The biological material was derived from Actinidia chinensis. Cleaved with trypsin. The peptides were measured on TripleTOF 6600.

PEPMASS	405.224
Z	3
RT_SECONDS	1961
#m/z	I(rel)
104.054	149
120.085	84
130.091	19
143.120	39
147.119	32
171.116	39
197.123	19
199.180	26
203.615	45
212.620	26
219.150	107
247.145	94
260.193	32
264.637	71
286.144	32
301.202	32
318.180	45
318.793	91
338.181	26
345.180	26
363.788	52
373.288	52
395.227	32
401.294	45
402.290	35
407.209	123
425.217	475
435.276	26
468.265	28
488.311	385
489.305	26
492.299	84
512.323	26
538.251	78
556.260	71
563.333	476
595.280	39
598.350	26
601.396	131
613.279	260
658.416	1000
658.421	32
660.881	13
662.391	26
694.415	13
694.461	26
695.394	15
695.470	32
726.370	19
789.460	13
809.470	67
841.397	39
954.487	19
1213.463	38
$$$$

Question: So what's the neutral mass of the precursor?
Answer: Neutral mass = 3 × (m/z − 1.00728) = 1212.650 Da.

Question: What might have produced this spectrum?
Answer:
- HLSSMGLDLLK (near certain)

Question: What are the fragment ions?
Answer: [(104.054, "Imm-M"), (143.120, "GL-CO internal"), (171.116, "GL internal"), (260.193, "y2+"), (286.144, "GLD internal"), (301.202, "y5++"), (338.181, "b3+"), (373.288, "y3+"), (395.227, "y7++"), (407.209, "b4-H2O+"), (425.217, "b4+"), (488.311, "y4+"), (538.251, "b5-H2O+"), (556.260, "b5+"), (595.280, "b6-H2O+"), (601.396, "y5+"), (613.279, "b6+"), (658.416, "y6+"), (726.370, "b7+"), (789.460, "y7+"), (841.397, "b8+"), (954.487, "b9+")]

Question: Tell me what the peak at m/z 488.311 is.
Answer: m/z 488.311 is labelled y4+, which refers to the last 4 residues (DLLK), charge 1+.